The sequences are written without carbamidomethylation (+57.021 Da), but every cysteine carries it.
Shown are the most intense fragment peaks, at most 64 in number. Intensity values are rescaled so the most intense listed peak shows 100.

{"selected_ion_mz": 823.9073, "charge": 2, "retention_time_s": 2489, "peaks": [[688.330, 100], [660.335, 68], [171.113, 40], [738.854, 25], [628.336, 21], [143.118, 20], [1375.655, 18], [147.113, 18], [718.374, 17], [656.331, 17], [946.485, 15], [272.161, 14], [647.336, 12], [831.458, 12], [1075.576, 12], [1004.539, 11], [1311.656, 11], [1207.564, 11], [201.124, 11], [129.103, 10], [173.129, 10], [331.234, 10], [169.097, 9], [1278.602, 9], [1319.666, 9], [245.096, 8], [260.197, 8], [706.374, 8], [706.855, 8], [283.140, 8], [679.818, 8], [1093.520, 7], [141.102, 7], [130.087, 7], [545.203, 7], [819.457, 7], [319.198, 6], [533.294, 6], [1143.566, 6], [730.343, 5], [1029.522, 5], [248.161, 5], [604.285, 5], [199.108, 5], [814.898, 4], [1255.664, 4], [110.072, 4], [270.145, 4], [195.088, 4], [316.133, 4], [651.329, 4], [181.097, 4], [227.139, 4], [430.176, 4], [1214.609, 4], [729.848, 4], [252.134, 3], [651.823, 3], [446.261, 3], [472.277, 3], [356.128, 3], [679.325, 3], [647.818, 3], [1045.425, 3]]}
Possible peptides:
  AVTPANM[Oxidation]DLANSDALK, secure, 99%
Elemental formula: C68H115N19O26S
Explained intensity: 72%
From protein: Dynamin-2 (DNM2, P50570)
Position in protein: 173-188
Organism: Homo sapiens
Order taken from the database: A1-V2
Ion assignments: 147.113 y1, 260.197 y2, 331.234 y3, 446.261 y4, 533.294 y5, 647.336 y6, 718.374 y7, 831.458 y8, 946.485 y9, 1093.520 y10, 1207.564 y11, 604.285 y11^2, 1278.602 y12, 1375.655 y13, 688.330 y13^2, 738.854 y14^2, 171.113 b2, 272.161 b3, 129.103 y1-H2O, 130.087 y1-NH3, 1029.522 y10-CH4SO, 1143.566 y11-CH4SO, 1214.609 y12-CH4SO, 1311.656 y13-CH4SO, 656.331 y13-CH4SO^2, 679.325 y13-H2O^2, 679.818 y13-NH3^2, 706.855 y14-CH4SO^2, 729.848 y14-H2O^2, 730.343 y14-NH3^2, 143.118 a2, 814.898 precursor-H2O^2, 141.102 int PA-CO, 169.097 int PA, 173.129 int VT-CO, 181.097 int TP-H2O, 199.108 int TP, 201.124 int VT, 252.134 int TPA-H2O, 270.145 int TPA, 283.140 int PAN, 430.176 int PANM[Oxidation], 545.203 int PANM[Oxidation]D

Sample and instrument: The origin of the sample is Homo sapiens. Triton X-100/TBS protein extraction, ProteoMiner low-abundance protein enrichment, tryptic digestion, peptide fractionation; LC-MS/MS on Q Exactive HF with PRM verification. Sample conditions: material: bladder tissue; method: LC-MS/MS, Q Exactive HF. Fragmentation method: HCD.